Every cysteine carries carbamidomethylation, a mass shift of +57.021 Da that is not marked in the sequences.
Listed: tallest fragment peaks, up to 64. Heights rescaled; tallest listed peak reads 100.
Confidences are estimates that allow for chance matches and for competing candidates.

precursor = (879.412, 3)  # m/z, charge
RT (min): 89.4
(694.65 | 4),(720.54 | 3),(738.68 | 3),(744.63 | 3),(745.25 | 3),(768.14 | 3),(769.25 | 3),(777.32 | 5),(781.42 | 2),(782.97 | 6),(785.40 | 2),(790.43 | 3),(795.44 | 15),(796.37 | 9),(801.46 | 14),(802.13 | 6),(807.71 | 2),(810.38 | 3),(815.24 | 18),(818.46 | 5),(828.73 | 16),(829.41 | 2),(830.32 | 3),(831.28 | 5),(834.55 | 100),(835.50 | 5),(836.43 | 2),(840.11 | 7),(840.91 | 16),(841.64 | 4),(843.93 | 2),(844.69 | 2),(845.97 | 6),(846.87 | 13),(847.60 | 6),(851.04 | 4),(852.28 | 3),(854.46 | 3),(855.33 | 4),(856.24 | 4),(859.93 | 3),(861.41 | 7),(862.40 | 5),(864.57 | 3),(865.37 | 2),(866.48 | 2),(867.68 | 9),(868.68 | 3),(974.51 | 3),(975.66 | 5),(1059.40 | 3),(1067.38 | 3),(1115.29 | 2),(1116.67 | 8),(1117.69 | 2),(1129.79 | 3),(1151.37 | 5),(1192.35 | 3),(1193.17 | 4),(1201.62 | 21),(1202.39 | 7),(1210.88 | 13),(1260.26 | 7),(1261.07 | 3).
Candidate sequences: {"DTQYHPTDITGPLNLSDPS(+79.97)VSTVV": "doubtful", "DTQYHPTDITGPLNLS(+79.97)DPSVSTVV": "doubtful", "DTQYHPTDITGPLNLSDPSVS(+79.97)TVV": "doubtful", "DTQY(+79.97)HPTDITGPLNLSDPSVSTVV": "doubtful"}
The fragments leave the site open.
Peaks accounted for under the best match:
| m/z | ion |
|---|---|
| 1116.67 | b20++ |
| 785.40 | y8-H3PO4+ |
| 1210.88 | y22++ or b22++ |
| 846.87 | parent-H3PO4+++ |

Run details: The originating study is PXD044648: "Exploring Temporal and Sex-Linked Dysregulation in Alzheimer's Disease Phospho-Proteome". The sample was prepared from Mus musculus. Recorded for this sample: material: hippocampus; time: 9 months of age; extract: TiO2-enriched phosphopeptides. The proteins had been digested by trypsin. Acquisition: CID on LTQ Orbitrap Elite. MS2 resolution: low (0.5 m/z tolerance).